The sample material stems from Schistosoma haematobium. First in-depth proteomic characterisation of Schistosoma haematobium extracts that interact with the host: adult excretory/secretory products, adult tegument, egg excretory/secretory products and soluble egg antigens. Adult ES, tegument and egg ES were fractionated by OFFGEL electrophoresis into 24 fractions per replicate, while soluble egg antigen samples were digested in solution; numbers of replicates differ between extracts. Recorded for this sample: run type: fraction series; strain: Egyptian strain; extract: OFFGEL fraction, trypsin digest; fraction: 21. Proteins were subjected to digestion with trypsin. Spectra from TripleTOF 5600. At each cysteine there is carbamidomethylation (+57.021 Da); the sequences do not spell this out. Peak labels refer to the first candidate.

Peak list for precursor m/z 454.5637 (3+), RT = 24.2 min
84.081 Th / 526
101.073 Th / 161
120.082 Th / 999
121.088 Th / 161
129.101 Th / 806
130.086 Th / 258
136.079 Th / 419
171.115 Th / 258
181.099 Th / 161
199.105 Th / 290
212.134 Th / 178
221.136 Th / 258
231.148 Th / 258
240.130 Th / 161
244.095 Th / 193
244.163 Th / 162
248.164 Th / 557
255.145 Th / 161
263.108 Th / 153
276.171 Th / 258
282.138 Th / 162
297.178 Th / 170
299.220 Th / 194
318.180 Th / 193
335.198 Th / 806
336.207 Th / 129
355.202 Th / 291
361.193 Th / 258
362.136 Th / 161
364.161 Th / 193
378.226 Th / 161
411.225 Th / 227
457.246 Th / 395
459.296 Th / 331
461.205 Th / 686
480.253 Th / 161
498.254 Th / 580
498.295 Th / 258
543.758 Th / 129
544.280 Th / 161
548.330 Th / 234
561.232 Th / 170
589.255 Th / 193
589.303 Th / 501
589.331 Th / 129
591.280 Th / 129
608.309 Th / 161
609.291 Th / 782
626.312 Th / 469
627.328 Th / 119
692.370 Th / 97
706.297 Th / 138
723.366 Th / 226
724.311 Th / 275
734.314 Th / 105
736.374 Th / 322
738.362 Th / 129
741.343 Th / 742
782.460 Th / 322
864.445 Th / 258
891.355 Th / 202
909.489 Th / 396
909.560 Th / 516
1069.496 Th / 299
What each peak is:
84.081,immonium K-NH3
101.073,immonium Q
120.082,immonium F
129.101,y(1)-H2O
130.086,y(1)-NH3
136.079,immonium Y
244.095,int DQ
248.164,y(2)
276.171,b(2)
335.198,y(3)
457.246,b(4)-NH3
461.205,int PTFD
480.253,y(4)-H2O
498.254,y(4)
543.758,y(9)^2
608.309,y(5)-H2O
609.291,y(5)-NH3
626.312,y(5)
724.311,y(6)-NH3
736.374,b(6)
741.343,y(6)
1069.496,y(9)-NH3
ID: FKPTFDQYSTK (99%)
Calculated mass: 1360.6663 Da; Mass error: +2.2 ppm; Cleavages seen: 6 of 10; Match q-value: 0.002; Precursor neutral mass: 1360.669 Da